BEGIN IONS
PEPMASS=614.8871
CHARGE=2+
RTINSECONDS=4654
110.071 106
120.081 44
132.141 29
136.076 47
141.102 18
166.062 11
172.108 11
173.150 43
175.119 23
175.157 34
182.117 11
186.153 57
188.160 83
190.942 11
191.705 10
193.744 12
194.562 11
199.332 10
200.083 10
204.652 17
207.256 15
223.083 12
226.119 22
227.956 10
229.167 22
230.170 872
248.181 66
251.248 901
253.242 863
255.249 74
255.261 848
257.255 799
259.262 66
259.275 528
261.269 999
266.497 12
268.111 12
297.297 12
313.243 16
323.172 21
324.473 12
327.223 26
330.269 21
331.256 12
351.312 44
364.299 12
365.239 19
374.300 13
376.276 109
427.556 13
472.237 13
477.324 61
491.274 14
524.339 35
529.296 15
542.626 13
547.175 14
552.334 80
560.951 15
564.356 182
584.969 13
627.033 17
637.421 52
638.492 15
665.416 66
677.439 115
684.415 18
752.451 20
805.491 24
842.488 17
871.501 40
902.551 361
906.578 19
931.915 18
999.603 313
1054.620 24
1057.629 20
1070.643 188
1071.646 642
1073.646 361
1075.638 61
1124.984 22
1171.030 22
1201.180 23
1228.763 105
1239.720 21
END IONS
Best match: [+229.1629]-PPQISTK[+229.1629] [90%]
Modified residues: a TMT 6/10/11-plex tag on the N-terminus and a TMT 6/10/11-plex tag on K7 | Chemical formula: C50[13C]8H99N11[15N]2O15 | Monoisotopic mass: 1227.7593 Da | Precursor error: +0.3 ppm | Share of listed intensity explained: 21% | Cleavages seen: 6 of 6 | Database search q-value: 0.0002 | Residues the ladder does not order: none
Fragment assignments:
230.170	whole tag
902.551	y6
564.356	y3
677.439	y4
376.276	y1
1228.763	precursor
552.334	b3
665.416	b4
477.324	y2
637.421	a4
524.339	a3
327.223	b1
805.491	y5
752.451	b5

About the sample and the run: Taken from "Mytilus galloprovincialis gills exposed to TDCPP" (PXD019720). The sample was taken from Mytilus galloprovincialis. The sample: run type: fraction series; material: gills; mixed conditions: control, solvent control (acetone) and TDCPP 10 µg/L at 7 and 28 days; extract: high pH reversed-phase peptide fraction; fraction: fraction 6. Digestion was done with trypsin. Recorded on LTQ Orbitrap Elite.